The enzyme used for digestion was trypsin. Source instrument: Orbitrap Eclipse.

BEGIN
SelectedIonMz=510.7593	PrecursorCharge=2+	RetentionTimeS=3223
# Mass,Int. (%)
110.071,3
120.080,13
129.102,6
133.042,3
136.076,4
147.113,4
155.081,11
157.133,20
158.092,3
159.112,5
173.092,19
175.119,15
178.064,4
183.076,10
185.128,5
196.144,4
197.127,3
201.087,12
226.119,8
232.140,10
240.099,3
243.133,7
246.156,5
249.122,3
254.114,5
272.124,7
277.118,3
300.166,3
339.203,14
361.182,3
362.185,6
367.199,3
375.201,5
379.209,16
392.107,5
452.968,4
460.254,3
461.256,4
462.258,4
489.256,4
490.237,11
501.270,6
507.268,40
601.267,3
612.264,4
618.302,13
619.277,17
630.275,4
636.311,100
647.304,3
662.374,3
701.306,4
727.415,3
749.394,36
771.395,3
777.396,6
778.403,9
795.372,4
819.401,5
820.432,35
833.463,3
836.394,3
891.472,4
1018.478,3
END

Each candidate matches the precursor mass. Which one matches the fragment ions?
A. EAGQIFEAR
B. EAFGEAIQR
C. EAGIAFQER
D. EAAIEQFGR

Option D: EAAIEQFGR.

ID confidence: firm, 99%
Peaks accounted for:
  636.31 y5
  507.27 y4
  749.39 y6
  820.43 y7
  157.13 internal-AI-CO
  173.09 a2
  619.28 y5-NH3
  379.21 y3
  175.12 y1
  120.08 immonium F
  618.30 y5-H2O
  201.09 b2
  490.24 y4-NH3
  232.14 y2
  183.08 b2-H2O
  243.13 internal-IE
  272.12 b3
  362.19 y3-NH3
  375.20 y6++
  254.11 b3-H2O
  185.13 internal-AI
  891.47 y8
  489.26 y4-H2O
  158.09 y1-NH3
  367.20 b4-H2O